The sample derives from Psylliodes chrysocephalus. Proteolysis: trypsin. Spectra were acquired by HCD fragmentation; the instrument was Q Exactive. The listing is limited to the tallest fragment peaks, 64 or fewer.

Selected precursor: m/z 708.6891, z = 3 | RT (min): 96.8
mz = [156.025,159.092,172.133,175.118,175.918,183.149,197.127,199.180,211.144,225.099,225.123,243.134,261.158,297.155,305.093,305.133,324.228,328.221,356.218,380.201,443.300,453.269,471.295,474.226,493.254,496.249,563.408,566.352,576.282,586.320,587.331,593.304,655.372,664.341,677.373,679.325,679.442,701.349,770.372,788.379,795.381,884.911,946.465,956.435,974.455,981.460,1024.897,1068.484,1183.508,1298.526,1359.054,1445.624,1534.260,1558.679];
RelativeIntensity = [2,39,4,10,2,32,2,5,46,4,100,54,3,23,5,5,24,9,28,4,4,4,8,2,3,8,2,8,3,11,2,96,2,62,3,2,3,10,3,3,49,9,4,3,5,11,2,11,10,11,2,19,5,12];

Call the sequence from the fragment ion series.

At charge 3+, a precursor m/z of 708.6891 gives a neutral mass of 2123.045 Da.

y series, reading in from the C-terminus, initial value water plus a proton (19.018):
y1 175.118: +156.100 = R
y 496.249: +321.131 = unidentified residues
y 593.304: +97.055 = P
y 664.341: +71.037 = A
y 795.381: +131.040 = M
y 981.460: +186.079 = W
y 1068.484: +87.024 = S
y 1183.508: +115.024 = D
y 1298.526: +115.018 = D
y 1558.679: +260.153 = tentatively F + L/I, order unknown
What remains between the final y ion and the whole peptide (MH+)? 565.37 = unidentified residues

Here is the b series, read from the N-terminus and starting from a proton (1.007):
b2 243.134: +242.127 = tentatively E + L/I, or K + N, order unknown
b3 356.218: +113.084 = L/I
b4 453.269: +97.051 = P
b5 566.352: +113.083 = L/I
b6 679.442: +113.090 = L/I

The complement of y 1298.526 lies 147.09 from b 679.442: F

The steps fix {242.127}LPLLFDDSWMAP{321.131}R, where a mass stands for residues that they leave open. Each L may be isoleucine.

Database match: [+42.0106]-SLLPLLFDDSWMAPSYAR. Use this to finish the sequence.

242.127: [+42.0106]-SL, 242.127 by calculation
321.131: SYA, 321.132 by calculation
The peptide's calculated mass is 2123.040 Da.

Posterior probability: 99%
Ion assignments: {"y1 +R": 175.118, "y4 +SYA": 496.249, "y5 +P": 593.304, "y5^2": 297.155, "y6 +A": 664.341, "y7 +M": 795.381, "y8 +W": 981.460, "y9 +S": 1068.484, "y10 +D": 1183.508, "y11 +D": 1298.526, "y12 +F": 1445.624, "y13 +L": 1558.679, "y15^2 +PL": 884.911, "b2 +[+42.0106]-SL": 243.134, "b3 +L": 356.218, "b4 +P": 453.269, "b5 +L": 566.352, "b6 +L": 679.442, "y5-17": 576.282, "b2-18": 225.123, "a3": 328.221, "internal-LP-28": 183.149, "internal-LP": 211.144, "internal-LF": 261.158, "internal-LLP": 324.228, "internal-PLLF": 471.295, "internal-PLLFD": 586.320, "internal-PLLFDD": 701.349, "immonium W": 159.092}